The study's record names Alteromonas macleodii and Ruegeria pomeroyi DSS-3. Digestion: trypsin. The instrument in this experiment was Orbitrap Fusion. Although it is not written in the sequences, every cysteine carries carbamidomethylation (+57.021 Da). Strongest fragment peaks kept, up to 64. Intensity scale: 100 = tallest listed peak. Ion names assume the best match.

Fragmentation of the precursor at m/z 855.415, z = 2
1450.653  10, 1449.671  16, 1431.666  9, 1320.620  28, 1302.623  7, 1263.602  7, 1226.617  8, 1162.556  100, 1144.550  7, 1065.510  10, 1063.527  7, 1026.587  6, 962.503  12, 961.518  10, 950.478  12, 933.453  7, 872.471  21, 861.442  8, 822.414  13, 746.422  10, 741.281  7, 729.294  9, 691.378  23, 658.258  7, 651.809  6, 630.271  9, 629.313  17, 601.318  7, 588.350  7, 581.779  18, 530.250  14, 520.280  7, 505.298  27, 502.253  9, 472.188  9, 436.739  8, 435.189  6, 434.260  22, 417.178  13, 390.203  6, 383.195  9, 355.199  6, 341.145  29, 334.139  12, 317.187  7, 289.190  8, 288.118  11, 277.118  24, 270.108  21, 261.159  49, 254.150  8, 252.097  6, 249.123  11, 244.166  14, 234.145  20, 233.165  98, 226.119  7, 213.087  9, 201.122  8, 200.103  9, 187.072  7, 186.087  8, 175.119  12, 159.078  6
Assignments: 234.145 = y2 +SK; 434.260 = y4 +SL; 505.298 = y5 +A; 691.378 = y6 +W; 822.414 = y7 +M; 950.478 = y8 +Q; 1065.510 = y9 +D; 1162.556 = y10 +P; 581.779 = y10++; 1263.602 = y11 +T; 1320.620 = y12 +G; 1449.671 = y13 +E; 261.159 = b2 +LF; 390.203 = b3 +E; 933.453 = y8-NH3; 1144.550 = y10-H2O; 1302.623 = y12-H2O; 651.809 = y12-H2O++; 1431.666 = y13-H2O; 233.165 = a2; 159.078 = int GT; 187.072 = int EG; 201.122 = int SL; 213.087 = int PD; 249.123 = int FE-CO; 270.108 = int EGT-H2O; 277.118 = int FE; 288.118 = int EGT; 334.139 = int FEG; 341.145 = int PDQ; 435.189 = int FEGT; 472.188 = int PDQM
Proposed peptides:
- LFEGTPDQMWASLSK (high, 99%)
Monoisotopic mass: 1708.8131 Da
Share of listed intensity explained: 68%
Bonds covered: 11 of 14
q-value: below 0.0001
Protein: Hydroxyacylglutathione hydrolase (gloB, Q5LNN5)
Organism: Ruegeria pomeroyi
Stretches of unproven order: L1-F2, S12-L13, S14-K15